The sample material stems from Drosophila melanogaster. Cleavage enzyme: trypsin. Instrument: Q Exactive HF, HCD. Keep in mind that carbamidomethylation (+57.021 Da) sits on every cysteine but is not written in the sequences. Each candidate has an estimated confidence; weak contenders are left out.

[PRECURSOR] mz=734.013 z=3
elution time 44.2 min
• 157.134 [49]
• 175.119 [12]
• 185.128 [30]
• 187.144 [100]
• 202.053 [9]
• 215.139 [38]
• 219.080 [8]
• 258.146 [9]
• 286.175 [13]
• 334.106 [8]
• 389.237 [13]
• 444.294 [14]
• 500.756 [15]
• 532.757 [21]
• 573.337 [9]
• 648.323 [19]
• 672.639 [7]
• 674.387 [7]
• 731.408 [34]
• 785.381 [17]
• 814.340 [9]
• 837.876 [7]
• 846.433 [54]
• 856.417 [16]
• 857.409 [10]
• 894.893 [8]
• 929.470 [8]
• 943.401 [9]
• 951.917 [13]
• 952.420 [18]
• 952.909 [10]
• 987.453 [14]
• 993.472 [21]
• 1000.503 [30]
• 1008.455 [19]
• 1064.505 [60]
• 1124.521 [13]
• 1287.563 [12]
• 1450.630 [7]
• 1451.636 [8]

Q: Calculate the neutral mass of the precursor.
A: It is 2199.017 Da, since (m/z − 1.00728) × 3 gives that value.

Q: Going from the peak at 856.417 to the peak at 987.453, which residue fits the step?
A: Subtraction gives 131.036, which matches the residue mass of methionine (M) (131.040).

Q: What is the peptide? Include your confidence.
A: ALLNNSHYYHMAHSGDLEK
P(correct): 99%

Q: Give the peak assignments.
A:
a2 157.134
b2 185.128
y6 648.323
y17++ 1008.455
y16++ isotope 952.420
y7 785.381
y8 856.417
y9 987.453
y10 1124.521
y16++ 951.917
y3 389.237
y11 1287.563
y16-NH3++ 943.401
y2-H2O 258.146
y12 isotope 1451.636
y15++ 894.893
y12 1450.630
y14++ 837.876
y17+++ 672.639